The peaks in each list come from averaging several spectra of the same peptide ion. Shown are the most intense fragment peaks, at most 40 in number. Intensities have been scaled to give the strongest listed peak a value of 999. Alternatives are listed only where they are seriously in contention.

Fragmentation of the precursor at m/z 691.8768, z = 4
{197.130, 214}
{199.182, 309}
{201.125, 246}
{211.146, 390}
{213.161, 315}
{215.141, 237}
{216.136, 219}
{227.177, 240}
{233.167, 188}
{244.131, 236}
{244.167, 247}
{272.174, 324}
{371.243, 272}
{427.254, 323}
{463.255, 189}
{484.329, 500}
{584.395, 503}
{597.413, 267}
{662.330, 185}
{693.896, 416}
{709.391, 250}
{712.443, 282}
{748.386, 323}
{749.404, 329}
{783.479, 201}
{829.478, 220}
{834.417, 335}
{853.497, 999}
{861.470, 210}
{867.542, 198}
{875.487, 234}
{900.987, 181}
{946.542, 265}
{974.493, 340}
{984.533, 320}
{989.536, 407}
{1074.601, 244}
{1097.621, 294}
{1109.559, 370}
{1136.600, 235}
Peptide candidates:
- TVRPM[Oxidation]FLQFIEPSKQYADIIVPR (confidence 99%)
Calculated mass: 2763.4782 Da; Explained intensity: 36%; Backbone bonds with an ion: 14 of 22; Species: Escherichia coli
Identified fragments:
201.125,b2
272.174,y2
371.243,y3
484.329,y4
597.413,y5
693.896,y12++
712.443,y6
748.386,b6
783.479,y7
861.470,b7
900.987,b15-H2O++
946.542,y8
989.536,b8
1074.601,y9
1136.600,b9

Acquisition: In terms of species, the sample is from Escherichia coli. Ions fragmented via HCD.